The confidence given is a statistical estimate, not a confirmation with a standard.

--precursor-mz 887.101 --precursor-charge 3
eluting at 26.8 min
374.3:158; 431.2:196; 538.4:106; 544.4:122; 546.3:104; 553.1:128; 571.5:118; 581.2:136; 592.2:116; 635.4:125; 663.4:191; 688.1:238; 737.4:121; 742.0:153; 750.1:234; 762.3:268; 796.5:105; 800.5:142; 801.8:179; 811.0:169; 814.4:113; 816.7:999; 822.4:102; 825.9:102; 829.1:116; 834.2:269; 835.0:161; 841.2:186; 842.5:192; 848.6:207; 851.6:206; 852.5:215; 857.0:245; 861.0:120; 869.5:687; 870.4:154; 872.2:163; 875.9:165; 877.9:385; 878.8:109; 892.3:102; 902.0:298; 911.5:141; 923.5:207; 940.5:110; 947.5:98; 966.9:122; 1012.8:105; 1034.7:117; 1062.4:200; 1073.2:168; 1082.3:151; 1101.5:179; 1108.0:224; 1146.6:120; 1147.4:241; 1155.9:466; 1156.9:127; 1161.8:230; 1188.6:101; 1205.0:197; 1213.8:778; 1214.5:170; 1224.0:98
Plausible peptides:
* IVHFDDSKDEVNVVDNAVADKDSK (0.99)
Molecular formula: C113H179N31O43
Calculated monoisotopic mass: 2658.2773 Da
Matched intensity: 37%
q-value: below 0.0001
Observed mass: 2658.281 Da
Annotated peaks:
m/z 592.2: y5
m/z 663.4: y6
m/z 688.1: y13²⁺
m/z 737.4: y14²⁺
m/z 750.1: b13²⁺
m/z 762.3: y7
m/z 814.4: b7
m/z 816.7: y22³⁺
m/z 857.0: b15²⁺
m/z 923.5: y17²⁺
m/z 947.5: y9
m/z 966.9: y18²⁺
m/z 1034.7: b19²⁺
m/z 1062.4: y10
m/z 1082.3: y20²⁺
m/z 1155.9: y21²⁺ or b21²⁺
m/z 1213.8: b22²⁺
m/z 1224.0: y22²⁺

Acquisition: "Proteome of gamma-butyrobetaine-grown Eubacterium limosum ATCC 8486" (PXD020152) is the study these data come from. The origin of the sample is Eubacterium limosum. Sample details: strain: ATCC 8486; genome: CP019962.1; material: cells; treatment: gamma-butyrobetaine as growth substrate; dose: 50 mM; medium: defined anaerobic low salt medium. Proteins were proteolysed with trypsin. The instrument in this experiment was Orbitrap Fusion. Fragment tolerance: 0.5 m/z.